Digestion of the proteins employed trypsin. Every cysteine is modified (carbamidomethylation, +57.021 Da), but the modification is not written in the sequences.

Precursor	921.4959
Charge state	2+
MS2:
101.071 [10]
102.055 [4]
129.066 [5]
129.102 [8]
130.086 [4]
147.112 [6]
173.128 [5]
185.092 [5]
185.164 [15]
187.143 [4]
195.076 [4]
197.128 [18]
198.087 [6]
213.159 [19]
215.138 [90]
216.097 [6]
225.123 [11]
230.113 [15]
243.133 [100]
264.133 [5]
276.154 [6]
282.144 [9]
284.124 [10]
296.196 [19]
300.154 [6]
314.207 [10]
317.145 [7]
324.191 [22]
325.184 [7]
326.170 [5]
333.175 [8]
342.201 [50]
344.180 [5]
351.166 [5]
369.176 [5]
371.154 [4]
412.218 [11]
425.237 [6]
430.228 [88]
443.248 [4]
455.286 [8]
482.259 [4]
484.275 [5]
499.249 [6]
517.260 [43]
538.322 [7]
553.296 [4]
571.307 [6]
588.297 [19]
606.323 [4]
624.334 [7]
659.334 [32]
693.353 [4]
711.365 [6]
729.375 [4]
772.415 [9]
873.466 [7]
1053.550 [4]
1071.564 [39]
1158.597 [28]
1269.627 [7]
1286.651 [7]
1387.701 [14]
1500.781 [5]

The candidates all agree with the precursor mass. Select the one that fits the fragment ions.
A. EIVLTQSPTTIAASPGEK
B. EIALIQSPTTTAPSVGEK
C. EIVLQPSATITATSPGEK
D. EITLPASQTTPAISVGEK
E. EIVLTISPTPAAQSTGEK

A. The b and y ion matches total 17 for A, 4 for B, 10 for C, 5 for D and 9 for E.

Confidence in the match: 99%
Peak annotations: 147.112 -> y1 | 276.154 -> y2 | 333.175 -> y3 | 430.228 -> y4 | 517.260 -> y5 | 588.297 -> y6 | 659.334 -> y7 | 772.415 -> y8 | 873.466 -> y9 | 1071.564 -> y11 | 1158.597 -> y12 | 1286.651 -> y13 | 1387.701 -> y14 | 1500.781 -> y15 | 243.133 -> b2 | 342.201 -> b3 | 455.286 -> b4 | 129.102 -> y1-H2O | 130.086 -> y1-NH3 | 412.218 -> y4-H2O | 499.249 -> y5-H2O | 1269.627 -> y13-NH3 | 225.123 -> b2-H2O | 324.191 -> b3-H2O | 538.322 -> b5-H2O | 1053.550 -> b10-NH3 | 102.055 -> a1 | 215.138 -> a2 | 314.207 -> a3 | 185.092 -> SP internal | 185.164 -> IV-CO internal | 198.087 -> QS-H2O internal | 213.159 -> IV internal | 216.097 -> QS internal | 230.113 -> TQ internal | 282.144 -> PTT-H2O internal | 284.124 -> PGE internal | 300.154 -> PTT internal | 317.145 -> TQS internal | 371.154 -> SPGE internal | 484.275 -> PTTIA internal | 101.071 -> Imm-Q